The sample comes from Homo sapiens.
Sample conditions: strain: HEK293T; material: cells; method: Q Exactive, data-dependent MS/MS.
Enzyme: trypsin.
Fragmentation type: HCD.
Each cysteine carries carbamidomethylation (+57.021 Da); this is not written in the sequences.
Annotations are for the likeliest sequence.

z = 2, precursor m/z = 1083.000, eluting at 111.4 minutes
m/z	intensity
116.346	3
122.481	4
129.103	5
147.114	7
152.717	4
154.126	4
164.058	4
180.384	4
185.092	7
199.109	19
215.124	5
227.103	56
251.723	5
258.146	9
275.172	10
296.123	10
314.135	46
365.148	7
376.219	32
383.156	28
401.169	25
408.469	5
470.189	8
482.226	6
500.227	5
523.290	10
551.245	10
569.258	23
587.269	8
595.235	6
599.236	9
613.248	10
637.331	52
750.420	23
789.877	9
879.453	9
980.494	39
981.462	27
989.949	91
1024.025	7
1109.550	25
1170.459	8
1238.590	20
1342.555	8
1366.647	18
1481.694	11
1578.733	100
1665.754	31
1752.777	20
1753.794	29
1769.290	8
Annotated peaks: [(147.114, "y1"), (275.172, "y2"), (376.219, "y3"), (523.290, "y4"), (637.331, "y5"), (750.420, "y6"), (879.453, "y7"), (980.494, "y8"), (1109.550, "y9"), (1238.590, "y10"), (1366.647, "y11"), (1481.694, "y12"), (1578.733, "y13"), (789.877, "y13²⁺"), (1665.754, "y14"), (1752.777, "y15"), (989.949, "y17²⁺"), (500.227, "b5"), (587.269, "b6"), (129.103, "y1-H2O"), (258.146, "y2-NH3"), (482.226, "b5-H2O"), (569.258, "b6-H2O"), (185.092, "int SP"), (199.109, "int PE-CO"), (227.103, "int PE"), (296.123, "int SPE-H2O"), (314.135, "int SPE"), (401.169, "int SPES"), (470.189, "int PDQE"), (599.236, "int PDQEE"), (613.248, "int PESSPD"), (1753.794, "y15+i")]
Peptide call: VSPESSPDQEETEINFTQK
Chance of being right: 99%
Modified residues: none
Molecular formula: C91H141N23O38
Calculated mass: 2163.9808 Da
Intensity explained: 84%
Cleavages seen: 16 of 18
Taxon: Homo sapiens
Precursor neutral mass: 2163.985 Da
Order not shown by the fragments: V1-S2, P3-E4